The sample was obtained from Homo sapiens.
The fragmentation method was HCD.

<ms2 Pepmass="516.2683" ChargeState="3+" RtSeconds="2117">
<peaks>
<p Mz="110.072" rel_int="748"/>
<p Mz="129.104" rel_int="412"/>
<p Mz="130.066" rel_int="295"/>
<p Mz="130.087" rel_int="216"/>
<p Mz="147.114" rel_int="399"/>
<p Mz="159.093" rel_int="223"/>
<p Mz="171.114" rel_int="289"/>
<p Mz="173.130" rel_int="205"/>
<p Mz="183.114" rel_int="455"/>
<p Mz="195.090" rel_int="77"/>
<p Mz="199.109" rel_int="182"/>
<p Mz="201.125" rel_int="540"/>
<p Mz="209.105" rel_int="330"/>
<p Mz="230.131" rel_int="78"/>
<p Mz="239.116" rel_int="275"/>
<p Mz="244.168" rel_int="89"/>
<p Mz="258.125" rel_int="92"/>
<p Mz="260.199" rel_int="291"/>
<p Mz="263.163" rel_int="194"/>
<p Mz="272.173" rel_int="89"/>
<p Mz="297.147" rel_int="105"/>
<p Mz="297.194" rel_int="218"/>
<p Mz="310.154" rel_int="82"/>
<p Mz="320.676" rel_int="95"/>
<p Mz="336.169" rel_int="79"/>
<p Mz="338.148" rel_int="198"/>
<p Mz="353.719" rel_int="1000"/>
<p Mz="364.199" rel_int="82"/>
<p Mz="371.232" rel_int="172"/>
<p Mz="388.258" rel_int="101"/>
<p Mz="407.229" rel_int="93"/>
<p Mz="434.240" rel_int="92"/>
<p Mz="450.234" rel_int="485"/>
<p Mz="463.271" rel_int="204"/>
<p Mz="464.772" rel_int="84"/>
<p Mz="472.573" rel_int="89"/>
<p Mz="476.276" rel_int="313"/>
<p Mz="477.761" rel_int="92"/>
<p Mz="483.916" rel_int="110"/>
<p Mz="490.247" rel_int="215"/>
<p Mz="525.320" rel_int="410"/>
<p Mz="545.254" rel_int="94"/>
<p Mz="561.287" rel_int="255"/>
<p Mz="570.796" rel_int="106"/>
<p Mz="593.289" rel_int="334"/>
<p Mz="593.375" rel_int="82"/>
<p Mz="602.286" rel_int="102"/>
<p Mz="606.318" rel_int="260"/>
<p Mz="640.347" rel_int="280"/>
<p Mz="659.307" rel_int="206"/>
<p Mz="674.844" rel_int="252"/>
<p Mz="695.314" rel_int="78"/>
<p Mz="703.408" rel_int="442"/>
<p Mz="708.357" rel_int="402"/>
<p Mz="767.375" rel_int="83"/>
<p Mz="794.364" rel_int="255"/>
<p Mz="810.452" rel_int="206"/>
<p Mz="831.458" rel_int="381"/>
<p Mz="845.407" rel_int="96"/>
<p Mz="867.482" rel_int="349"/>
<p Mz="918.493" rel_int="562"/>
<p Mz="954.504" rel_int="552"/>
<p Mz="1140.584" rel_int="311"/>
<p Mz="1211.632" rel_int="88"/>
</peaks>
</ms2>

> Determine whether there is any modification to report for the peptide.
Modifications to report: none.

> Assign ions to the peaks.
Imm-H at 110.072, y9 at 954.504, y12 3+ at 450.234, y1-H2O at 129.104, y4 at 525.320, y1 at 147.114, y8 at 867.482, b5 at 593.289, internal HA at 209.105, y10 at 1140.584, y2 at 260.199, a2 at 171.114, y5 at 640.347, internal TH at 239.116, y11 2+ at 606.318, b8 at 794.364, y12 2+ at 674.844, Imm-W at 159.093, y1-NH3 at 130.087, y7 at 810.452, y4 2+ at 263.163, b2 at 199.109, y3-NH3 at 371.232, y13 3+ at 483.916, y10 2+ at 570.796, b5 2+ at 297.147, y3 at 388.258, y5 2+ at 320.676, y9 2+ at 477.761, y8 2+ at 434.240, internal AW at 258.125, y11 at 1211.632, internal THA at 310.154, b3 at 336.169, internal AW-CO at 230.131

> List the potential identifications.
PTHAWSGGLDHQLK (99%)
Another precursor seems to contribute: LSQNISELK (2+), giving b2 at 201.125, y4 at 476.276, y6 at 703.408, y7 at 831.458, y8 at 918.493